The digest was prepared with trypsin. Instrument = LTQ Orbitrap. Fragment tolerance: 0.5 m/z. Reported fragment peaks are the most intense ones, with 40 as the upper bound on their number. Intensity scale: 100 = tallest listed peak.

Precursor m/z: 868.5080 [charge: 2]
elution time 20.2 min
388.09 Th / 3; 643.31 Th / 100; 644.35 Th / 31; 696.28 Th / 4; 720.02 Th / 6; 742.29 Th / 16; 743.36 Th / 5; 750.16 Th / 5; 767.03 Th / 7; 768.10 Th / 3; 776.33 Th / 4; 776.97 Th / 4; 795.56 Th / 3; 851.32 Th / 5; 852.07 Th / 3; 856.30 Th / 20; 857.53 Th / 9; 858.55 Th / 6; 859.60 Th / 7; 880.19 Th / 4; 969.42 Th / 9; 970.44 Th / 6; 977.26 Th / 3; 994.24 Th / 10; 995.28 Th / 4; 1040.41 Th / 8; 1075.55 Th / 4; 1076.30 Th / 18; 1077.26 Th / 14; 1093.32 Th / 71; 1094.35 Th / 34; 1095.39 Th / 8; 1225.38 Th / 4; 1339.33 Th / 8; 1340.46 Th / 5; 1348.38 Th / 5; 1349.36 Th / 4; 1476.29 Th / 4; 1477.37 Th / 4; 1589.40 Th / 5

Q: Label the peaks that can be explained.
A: y3+ 388.09, y6+ 643.31, y6+ iso1 644.35, b7+ 696.28, y7+ 742.29, y7+ iso1 743.36, b8-NH3+ 750.16, y15++ 776.33, y8+ 856.30, b9+ 880.19, y9+ 969.42, y9+ iso1 970.44, b10-NH3+ 977.26, b10+ 994.24, b10+ iso1 995.28, y10+ 1040.41, b11-H2O+ 1075.55, b11-NH3+ 1076.30, b11-NH3+ iso1 1077.26, b11+ 1093.32, b11+ iso1 1094.35, y12+ 1225.38, y13+ 1339.33, y13+ iso1 1340.46, b14+ 1348.38, b14+ iso1 1349.36

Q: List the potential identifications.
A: AILVNGQALNVPSAQIK
Estimated confidence: very strong

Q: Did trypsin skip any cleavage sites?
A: No missed sites.